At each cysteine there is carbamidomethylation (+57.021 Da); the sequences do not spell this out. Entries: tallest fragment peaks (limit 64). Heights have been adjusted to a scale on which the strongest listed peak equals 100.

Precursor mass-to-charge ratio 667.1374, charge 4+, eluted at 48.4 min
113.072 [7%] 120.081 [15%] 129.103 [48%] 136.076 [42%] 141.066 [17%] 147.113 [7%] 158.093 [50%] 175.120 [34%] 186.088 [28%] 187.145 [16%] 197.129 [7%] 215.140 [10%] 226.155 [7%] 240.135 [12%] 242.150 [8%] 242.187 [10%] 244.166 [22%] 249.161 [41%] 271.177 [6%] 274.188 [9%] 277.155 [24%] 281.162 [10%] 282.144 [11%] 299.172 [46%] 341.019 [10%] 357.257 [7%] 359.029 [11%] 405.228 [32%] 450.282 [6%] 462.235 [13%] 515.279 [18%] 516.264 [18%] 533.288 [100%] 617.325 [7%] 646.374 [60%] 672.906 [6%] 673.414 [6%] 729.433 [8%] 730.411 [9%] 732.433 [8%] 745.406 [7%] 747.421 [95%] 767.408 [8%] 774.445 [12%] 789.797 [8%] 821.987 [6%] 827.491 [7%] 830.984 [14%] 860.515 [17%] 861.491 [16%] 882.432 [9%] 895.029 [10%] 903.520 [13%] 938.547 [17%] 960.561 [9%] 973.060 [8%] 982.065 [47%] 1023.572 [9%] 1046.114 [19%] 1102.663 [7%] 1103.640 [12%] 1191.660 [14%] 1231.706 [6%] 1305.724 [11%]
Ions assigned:
175.120 → y1 +R
274.188 → y2 +V
405.228 → y3 +M
533.288 → y4 +Q
646.374 → y5 +I
747.421 → y6 +T
860.515 → y7 +L
1023.572 → y8 +Y
1191.660 → y10 +PA
774.445 → y13++ +SRL
830.984 → y14++ +I
895.029 → y15++ +K
938.547 → y16++ +S
982.065 → y17++ +S
1046.114 → y18++ +K
1102.663 → y19++ +I
789.797 → y20+++ +Y
827.491 → y21+++ +L
186.088 → b2 +NA
299.172 → b3 +L
462.235 → b4 +Y
821.987 → b15++
903.520 → b16++ +Y
515.279 → y4-H2O
516.264 → y4-NH3
973.060 → y17-H2O++
281.162 → b3-H2O
282.144 → b3-NH3
729.433 → b13-NH3++
158.093 → a2
271.177 → a3
187.145 → int LT-CO
197.129 → int LT-H2O
215.140 → int LT
242.150 → int IQ
242.187 → int IK
249.161 → int LY-CO
277.155 → int LY
136.076 → Y immonium
Proposed sequence: NALYIKSSKISRLPAYLTIQMVR - 99%
Molecular formula: C121H205N33O32S | Monoisotopic mass: 2664.5149 Da | Protein match: Ubiquitin carboxyl-terminal hydrolase 14 (USP14, P54578) | Species: Homo sapiens | Precursor neutral mass: 2664.520 Da

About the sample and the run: Source organism: Homo sapiens. Protein digestion was performed with trypsin. The experiment used HCD for fragmentation.